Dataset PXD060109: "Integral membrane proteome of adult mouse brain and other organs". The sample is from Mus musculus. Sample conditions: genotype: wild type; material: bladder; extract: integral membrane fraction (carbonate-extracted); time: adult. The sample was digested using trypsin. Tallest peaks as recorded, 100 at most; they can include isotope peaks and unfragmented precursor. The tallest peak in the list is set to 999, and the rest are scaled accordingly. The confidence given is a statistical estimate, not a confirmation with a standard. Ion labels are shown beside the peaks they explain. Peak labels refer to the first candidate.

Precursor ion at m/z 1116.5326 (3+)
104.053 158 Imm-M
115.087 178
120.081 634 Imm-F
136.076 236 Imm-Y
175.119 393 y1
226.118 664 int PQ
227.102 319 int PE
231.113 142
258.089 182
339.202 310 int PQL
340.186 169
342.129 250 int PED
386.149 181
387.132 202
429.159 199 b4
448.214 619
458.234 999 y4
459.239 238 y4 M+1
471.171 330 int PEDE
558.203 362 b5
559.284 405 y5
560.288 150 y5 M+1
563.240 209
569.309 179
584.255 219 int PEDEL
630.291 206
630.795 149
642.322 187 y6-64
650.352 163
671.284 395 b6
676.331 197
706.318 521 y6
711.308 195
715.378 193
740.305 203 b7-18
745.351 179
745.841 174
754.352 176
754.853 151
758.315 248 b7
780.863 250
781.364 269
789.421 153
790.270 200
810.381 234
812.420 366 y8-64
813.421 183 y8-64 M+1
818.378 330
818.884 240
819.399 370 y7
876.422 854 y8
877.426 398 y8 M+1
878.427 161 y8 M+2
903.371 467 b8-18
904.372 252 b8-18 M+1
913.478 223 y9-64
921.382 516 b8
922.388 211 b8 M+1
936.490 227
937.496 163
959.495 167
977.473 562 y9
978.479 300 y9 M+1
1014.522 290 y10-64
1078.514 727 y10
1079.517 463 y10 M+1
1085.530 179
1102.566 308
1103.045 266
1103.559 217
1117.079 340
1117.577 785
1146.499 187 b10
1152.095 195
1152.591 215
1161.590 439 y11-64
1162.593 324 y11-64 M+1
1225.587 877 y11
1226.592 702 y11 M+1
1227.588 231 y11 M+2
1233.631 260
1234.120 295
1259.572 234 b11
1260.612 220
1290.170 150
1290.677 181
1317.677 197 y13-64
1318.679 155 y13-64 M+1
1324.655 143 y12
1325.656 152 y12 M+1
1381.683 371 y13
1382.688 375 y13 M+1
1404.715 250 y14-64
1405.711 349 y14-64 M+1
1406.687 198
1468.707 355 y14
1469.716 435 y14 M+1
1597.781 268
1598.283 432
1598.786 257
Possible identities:
1) SPEDELSYPQLFTAGMLSGVFTTGIM[Oxidation]TPGER [secure]
Calculated monoisotopic mass: 3346.5737 Da
Precursor error: +0.7 ppm
Cleavages seen: 19 of 30
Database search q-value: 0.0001
From protein: Mitochondrial carnitine/acylcarnitine carrier protein (Slc25a20, Q9Z2Z6)
Order taken from the database: S1-D4, P9-Q10, F12-L17, P28-E30